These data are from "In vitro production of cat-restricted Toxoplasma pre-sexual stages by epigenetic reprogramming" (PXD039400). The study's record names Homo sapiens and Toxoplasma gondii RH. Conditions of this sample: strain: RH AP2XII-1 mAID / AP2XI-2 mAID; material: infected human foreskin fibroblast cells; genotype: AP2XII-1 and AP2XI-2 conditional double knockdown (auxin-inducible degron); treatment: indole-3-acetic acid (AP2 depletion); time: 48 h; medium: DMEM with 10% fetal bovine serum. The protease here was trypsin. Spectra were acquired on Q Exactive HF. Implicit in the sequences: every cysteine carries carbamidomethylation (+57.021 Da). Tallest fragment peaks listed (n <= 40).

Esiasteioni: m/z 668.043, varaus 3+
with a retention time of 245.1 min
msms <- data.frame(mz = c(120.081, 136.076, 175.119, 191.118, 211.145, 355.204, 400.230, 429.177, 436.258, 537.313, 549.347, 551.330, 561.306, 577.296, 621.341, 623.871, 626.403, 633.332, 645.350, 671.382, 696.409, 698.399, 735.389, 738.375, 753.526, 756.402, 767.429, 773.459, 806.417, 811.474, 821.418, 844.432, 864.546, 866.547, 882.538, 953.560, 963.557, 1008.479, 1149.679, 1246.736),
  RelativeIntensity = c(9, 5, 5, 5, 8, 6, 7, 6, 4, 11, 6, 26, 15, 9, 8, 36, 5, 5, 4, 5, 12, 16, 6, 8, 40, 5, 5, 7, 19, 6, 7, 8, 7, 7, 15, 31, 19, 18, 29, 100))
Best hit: GSASGSPLVPPVAALFPVAHK (90%)
Mods: none
Molecular formula: C93H148N24O25
Monoisotopic mass: 2001.1047 Da
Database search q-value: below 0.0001
Neutral mass: 2001.107 Da
Ions assigned: 120.08 = imm(F); 211.15 = int. PL; 355.20 = y3; 429.18 = b6-H2O; 436.26 = int. PPVAA; 551.33 = y5; 623.87 = y12(2+); 698.40 = y6; 738.38 = b9-H2O; 756.40 = b9; 811.47 = y7; 953.56 = y9; 1149.68 = y11; 1246.74 = y12